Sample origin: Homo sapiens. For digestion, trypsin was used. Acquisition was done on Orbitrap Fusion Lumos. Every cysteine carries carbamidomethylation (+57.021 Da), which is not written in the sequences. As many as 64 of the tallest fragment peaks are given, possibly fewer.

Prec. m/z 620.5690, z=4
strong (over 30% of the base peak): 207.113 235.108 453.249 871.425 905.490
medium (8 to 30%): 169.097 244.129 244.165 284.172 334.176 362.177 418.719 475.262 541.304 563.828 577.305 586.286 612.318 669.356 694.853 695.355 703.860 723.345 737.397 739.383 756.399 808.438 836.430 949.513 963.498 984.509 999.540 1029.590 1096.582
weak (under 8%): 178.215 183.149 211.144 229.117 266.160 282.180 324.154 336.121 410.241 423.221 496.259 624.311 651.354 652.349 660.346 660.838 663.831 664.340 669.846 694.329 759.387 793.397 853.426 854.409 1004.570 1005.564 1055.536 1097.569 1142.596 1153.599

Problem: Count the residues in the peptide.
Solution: Residue count: 23.

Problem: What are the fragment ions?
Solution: {"y8": 871.43, "y7": 756.40, "b13-18(2+)": 703.86, "b6(2+)": 362.18, "b6": 723.35, "y5": 541.30, "b10(2+)": 577.31, "b7(2+)": 418.72, "a7": 808.44, "a6": 695.36, "y9": 984.51, "y2": 284.17, "b8(2+)": 475.26, "b8": 949.51, "b5": 586.29, "b9": 1096.58, "b7": 836.43, "y10": 1055.54, "b10": 1153.60, "b12-18(2+)": 660.35, "y2-18": 266.16, "b4": 423.22, "b3": 324.15, "y6-18": 651.35, "y13(2+)": 663.83}

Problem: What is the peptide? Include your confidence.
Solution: PPEVYHLLFGPSSALDSQSGLHK
Match probability: 0.99

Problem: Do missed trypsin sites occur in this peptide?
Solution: None.

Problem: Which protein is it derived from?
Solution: ATP-binding cassette sub-family A member 2 (ABCA2, Q9BZC7), residues 186 to 208.

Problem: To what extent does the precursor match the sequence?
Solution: From the calculated m/z, 620.5709, an error of -3.0 ppm follows.

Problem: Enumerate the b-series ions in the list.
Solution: b3, b4, b5, b6, b7, b8, b9 and b10.